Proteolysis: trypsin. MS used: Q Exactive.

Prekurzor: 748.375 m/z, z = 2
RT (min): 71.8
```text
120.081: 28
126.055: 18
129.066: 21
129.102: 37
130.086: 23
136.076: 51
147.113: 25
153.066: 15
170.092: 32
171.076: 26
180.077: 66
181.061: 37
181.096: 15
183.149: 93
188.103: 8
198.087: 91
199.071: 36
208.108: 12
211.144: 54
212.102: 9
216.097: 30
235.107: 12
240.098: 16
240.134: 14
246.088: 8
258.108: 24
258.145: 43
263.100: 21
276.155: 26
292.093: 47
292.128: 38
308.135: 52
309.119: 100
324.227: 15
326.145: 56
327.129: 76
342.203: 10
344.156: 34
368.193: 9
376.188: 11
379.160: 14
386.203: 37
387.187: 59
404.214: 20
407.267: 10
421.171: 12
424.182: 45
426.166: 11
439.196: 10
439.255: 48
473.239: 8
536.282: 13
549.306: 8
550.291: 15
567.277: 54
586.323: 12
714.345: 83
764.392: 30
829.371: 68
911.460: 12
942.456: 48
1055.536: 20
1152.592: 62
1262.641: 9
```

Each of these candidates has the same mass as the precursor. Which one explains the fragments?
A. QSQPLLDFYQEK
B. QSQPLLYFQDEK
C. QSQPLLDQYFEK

Selected: A, QSQPLLDFYQEK. Totals of matched b and y ions: 11 for A, 8 for B and 9 for C.

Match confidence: near certain, 99%
Annotation: 147.113 (y1), 276.155 (y2), 404.214 (y3), 567.277 (y4), 714.345 (y5), 829.371 (y6), 942.456 (y7), 1055.536 (y8), 1152.592 (y9), 216.097 (b2), 344.156 (b3), 129.102 (y1-H2O), 130.086 (y1-NH3), 258.145 (y2-H2O), 386.203 (y3-H2O), 387.187 (y3-NH3), 1262.641 (y10-H2O), 198.087 (b2-H2O), 199.071 (b2-NH3), 326.145 (b3-H2O), 327.129 (b3-NH3), 424.182 (b4-NH3), 536.282 (b5-H2O), 764.392 (b7-H2O), 911.460 (b8-H2O), 188.103 (a2), 183.149 (int PL-CO), 211.144 (int PL), 235.107 (int DF-CO), 240.098 (int QE-H2O), 258.108 (int QE), 263.100 (int DF), 292.128 (int YQ), 324.227 (int PLL), 342.203 (int LLD), 376.188 (int LDF), 421.171 (int YQE), 426.166 (int DFY), 439.196 (int FYQ), 439.255 (int PLLD), 586.323 (int PLLDF), 120.081 (immonium F), 136.076 (immonium Y)